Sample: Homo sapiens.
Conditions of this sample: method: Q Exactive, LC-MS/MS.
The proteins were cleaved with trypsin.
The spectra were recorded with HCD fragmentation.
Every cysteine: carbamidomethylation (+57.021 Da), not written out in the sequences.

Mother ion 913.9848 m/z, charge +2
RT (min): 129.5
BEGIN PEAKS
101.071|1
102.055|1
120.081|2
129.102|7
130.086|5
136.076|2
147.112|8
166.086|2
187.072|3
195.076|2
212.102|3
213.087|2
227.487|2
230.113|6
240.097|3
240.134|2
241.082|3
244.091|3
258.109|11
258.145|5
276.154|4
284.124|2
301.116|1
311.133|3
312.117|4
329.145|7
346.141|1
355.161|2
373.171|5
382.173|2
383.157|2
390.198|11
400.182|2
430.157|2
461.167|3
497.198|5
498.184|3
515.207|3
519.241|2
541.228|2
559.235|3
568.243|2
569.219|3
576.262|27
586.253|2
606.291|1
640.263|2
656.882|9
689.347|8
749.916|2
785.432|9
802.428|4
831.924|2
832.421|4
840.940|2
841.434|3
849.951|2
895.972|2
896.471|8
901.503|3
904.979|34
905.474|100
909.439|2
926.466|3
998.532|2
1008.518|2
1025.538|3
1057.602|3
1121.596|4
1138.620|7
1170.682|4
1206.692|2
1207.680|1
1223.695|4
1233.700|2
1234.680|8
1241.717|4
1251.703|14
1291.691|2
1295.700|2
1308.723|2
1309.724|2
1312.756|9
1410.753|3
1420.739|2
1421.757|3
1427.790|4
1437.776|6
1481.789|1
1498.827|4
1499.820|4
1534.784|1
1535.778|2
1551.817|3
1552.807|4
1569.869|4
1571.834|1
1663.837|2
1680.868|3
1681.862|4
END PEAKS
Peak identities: a1 at 101.071; imm(E) at 102.055; y1-H2O at 129.102; y1-NH3 at 130.086; y1 at 147.112; int. AD at 187.072; a2 at 230.113; b2-H2O at 240.097; b2-NH3 at 241.082; int. EN at 244.091; b2 at 258.109; y2-H2O at 258.145; y2 at 276.154; int. GEN at 301.116; b3-H2O at 311.133; b3-NH3 at 312.117; b3 at 329.145; y3-NH3 at 373.171; b4-H2O at 382.173; b4-NH3 at 383.157; y3 at 390.198; b4 at 400.182; int. GENE at 430.157; b5-H2O at 497.198; b5-NH3 at 498.184; b5 at 515.207; y4 at 519.241; y5-NH3 at 559.235; b6-H2O at 568.243; b6-NH3 at 569.219; y5 at 576.262; b6 at 586.253; b7-NH3 at 640.263; y12²⁺ at 656.882; y6 at 689.347; y14²⁺ at 749.916; y15²⁺ at 785.432; y7 at 802.428; b16-H2O²⁺ at 831.924; b16-NH3²⁺ at 832.421; b16²⁺ at 840.940; y16-NH3²⁺ at 841.434; y16²⁺ at 849.951; y8 at 901.503; p-H2O²⁺ at 904.979; p-NH3²⁺ at 905.474; b9-NH3 at 909.439; b9 at 926.466; b10-NH3 at 1008.518; b10 at 1025.538; y9 at 1057.602; b11-NH3 at 1121.596; b11 at 1138.620; y10 at 1170.682; y11-H2O at 1223.695; b12-H2O at 1233.700; b12-NH3 at 1234.680; y11 at 1241.717; b12 at 1251.703; b13-NH3 at 1291.691; b13 at 1308.723; b13 M+1 at 1309.724; y12 at 1312.756; y13-NH3 at 1410.753; b14-NH3 at 1420.739; y13 at 1427.790; b14 at 1437.776; y14-NH3 at 1481.789; y14 at 1498.827; y14 M+1 at 1499.820; b15-NH3 at 1534.784; b15-NH3 M+1 at 1535.778; b15 at 1551.817; b15 M+1 at 1552.807; y15 at 1569.869; b16-NH3 at 1663.837; b16 at 1680.868; y16-NH3 at 1681.862
Hits:
- QEAADAALRVLIGENEK (very strong, 99%)
PTMs: none
Molecular formula: C77H131N23O28
Monoisotopic mass: 1825.9534 Da
Intensity explained: 91%
Bonds covered: 16 of 16
Measured neutral mass: 1825.955 Da
Order not fixed by the main ion series: none